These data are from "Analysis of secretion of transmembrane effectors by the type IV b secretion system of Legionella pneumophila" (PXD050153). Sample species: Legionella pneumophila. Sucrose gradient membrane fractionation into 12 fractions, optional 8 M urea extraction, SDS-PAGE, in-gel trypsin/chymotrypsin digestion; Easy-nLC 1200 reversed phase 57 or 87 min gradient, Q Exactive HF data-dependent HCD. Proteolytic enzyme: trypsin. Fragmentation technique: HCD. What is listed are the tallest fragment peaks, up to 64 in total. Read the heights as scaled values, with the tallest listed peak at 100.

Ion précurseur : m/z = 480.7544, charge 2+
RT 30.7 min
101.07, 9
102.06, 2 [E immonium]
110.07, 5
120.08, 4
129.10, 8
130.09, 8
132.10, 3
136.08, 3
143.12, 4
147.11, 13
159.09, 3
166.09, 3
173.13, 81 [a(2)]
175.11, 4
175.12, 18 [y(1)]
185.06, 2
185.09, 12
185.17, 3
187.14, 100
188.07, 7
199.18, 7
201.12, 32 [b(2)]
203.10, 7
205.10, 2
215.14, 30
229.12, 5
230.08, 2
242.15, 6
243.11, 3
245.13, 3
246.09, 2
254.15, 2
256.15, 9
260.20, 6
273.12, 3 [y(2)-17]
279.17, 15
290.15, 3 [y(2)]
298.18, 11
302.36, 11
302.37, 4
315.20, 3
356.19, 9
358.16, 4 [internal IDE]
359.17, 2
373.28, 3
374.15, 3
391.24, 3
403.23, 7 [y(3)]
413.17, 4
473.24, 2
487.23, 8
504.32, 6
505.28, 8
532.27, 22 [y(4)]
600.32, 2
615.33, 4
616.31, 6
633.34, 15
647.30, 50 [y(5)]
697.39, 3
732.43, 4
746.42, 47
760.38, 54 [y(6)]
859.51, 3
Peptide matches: {"SLIDEIDR": 0.99}
Chemical formula: C40H69N11O16
Mass error: +1.9 ppm
Matched intensity: 38%
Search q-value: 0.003
Neutral mass: 959.494 Da
Cleavage: one end was not made by the enzyme
Residues the ladder does not order: S1-L2